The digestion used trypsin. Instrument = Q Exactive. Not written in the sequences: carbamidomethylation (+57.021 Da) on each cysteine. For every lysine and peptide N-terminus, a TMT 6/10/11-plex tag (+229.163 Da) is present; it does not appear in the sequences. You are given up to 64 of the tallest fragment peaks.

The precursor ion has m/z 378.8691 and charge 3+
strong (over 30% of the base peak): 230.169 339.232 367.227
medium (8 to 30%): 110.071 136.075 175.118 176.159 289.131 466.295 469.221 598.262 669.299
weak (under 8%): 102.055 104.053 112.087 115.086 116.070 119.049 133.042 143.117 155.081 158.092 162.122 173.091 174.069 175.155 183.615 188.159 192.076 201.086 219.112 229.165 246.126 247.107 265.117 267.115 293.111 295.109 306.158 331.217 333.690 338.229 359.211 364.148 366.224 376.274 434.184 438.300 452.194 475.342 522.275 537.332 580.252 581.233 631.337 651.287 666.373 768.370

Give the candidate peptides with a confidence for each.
{"HVAEYMR": "99%"}

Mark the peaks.
  102.055 imm(E)
  104.053 imm(M)
  110.071 imm(H)
  112.087 imm(R-NH3)
  136.075 imm(Y)
  158.092 y1-NH3
  173.091 internal AE-CO
  175.118 y1
  201.086 internal AE
  230.169 intact tag
  265.117 internal EY-CO
  267.115 internal YM-CO
  289.131 y2-NH3
  293.111 internal EY
  295.109 internal YM
  306.158 y2
  333.690 b4²⁺
  339.232 a1
  364.148 internal AEY
  367.227 b1
  438.300 a2
  452.194 y3-NH3
  466.295 b2
  469.221 y3
  537.332 b3
  580.252 y4-H2O
  581.233 y4-NH3
  598.262 y4
  651.287 y5-H2O
  666.373 b4
  669.299 y5
  768.370 y6

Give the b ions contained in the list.
b1, b2, b3 and b4.